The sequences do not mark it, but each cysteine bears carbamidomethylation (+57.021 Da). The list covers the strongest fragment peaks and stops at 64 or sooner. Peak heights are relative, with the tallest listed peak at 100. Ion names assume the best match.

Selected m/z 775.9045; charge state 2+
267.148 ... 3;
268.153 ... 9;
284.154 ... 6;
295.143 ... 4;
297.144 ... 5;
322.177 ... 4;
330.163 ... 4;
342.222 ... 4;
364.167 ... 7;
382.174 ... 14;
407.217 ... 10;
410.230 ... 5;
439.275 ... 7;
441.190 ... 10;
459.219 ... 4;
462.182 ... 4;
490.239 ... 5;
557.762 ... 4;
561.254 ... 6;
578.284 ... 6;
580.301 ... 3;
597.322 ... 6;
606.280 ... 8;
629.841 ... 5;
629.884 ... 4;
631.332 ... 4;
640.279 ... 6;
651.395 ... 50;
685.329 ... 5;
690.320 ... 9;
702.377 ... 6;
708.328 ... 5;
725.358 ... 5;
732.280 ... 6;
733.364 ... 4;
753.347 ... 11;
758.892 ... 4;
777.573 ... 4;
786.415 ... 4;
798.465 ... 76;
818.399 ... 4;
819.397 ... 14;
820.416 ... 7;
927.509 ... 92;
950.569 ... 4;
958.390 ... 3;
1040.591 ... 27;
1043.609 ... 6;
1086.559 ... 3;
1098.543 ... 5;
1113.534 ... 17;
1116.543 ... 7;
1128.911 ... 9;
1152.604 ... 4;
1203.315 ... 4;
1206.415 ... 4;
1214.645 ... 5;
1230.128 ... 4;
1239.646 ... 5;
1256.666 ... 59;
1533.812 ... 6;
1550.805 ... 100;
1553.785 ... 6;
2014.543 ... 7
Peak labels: 651.395 y6, 798.465 y7 +F, 927.509 y8 +E, 1040.591 y9 +L, 1256.666 y11 +SE, 702.377 y12++ +F, 295.143 b2 +FF, 382.174 b3 +S, 753.347 b6 +ELE, 1113.534 b9 +FGR, 1152.604 y10-NH3, 1239.646 y11-NH3, 364.167 b3-H2O, 267.148 a2, 1550.805 prec, 490.239 int(EFGR)
Proposed peptide: FFSELEFGRPPPK
Probability: 99%
Alternatives: none close
Modified residues: none
Theoretical neutral mass: 1549.7929 Da
Error: +1.0 ppm
Matched intensity: 64%
Bond coverage: 8 of 12
Protein's organism: Homo sapiens

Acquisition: The biological source of the sample is Homo sapiens. Digestion: trypsin. Mass spectrometer used: timsTOF Pro. The software merged each recognised isotope cluster into one peak at charge 1.